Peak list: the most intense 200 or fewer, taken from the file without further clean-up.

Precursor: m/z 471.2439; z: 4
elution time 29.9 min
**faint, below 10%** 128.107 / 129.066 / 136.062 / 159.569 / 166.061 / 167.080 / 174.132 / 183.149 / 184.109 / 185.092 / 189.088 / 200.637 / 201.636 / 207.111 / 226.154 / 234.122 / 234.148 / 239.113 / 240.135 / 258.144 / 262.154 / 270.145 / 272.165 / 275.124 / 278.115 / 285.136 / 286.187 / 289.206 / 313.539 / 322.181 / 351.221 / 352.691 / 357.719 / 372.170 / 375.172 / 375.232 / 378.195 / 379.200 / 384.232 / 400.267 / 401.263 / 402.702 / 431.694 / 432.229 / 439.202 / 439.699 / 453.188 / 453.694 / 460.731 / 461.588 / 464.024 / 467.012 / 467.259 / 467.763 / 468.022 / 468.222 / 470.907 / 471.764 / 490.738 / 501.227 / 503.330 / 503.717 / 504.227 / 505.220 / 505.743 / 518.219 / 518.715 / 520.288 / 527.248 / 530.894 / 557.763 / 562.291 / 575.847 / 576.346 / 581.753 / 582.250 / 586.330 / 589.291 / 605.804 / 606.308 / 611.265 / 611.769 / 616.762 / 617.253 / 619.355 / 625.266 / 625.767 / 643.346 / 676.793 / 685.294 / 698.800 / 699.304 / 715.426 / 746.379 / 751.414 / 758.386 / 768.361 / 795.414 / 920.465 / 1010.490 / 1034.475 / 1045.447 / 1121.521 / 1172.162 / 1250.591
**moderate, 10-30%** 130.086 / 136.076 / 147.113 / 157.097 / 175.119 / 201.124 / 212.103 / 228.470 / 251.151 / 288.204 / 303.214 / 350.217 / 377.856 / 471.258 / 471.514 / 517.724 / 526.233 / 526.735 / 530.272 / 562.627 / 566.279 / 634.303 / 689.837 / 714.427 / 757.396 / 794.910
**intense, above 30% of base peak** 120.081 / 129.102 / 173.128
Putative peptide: IHVSTVNPNYNGGEPKR [99%]
Modified residues: none
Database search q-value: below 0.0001
Species: Homo sapiens
Measured neutral mass: 1880.946 Da
Interpreted peaks: imm Y 136.08; y1 175.12; y3++ 200.64; b2 251.15; y2-NH3 286.19; y2 303.21; y6++ 322.18; b3 350.22; b3 iso1 351.22; y10+++ 377.86; y10+++ iso1 378.20; y7++ 379.20; y3 400.27; y8++ 460.73; b5-H2O 520.29; y10-NH3++ 557.76; y10++ 566.28; y5 586.33; b6-H2O 619.36; y6 643.35; b7 751.41; y7 757.40; y8 920.47

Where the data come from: Sample organism: Homo sapiens. Protease: trypsin. Fragmentation by HCD; spectra measured on Orbitrap Exploris 480.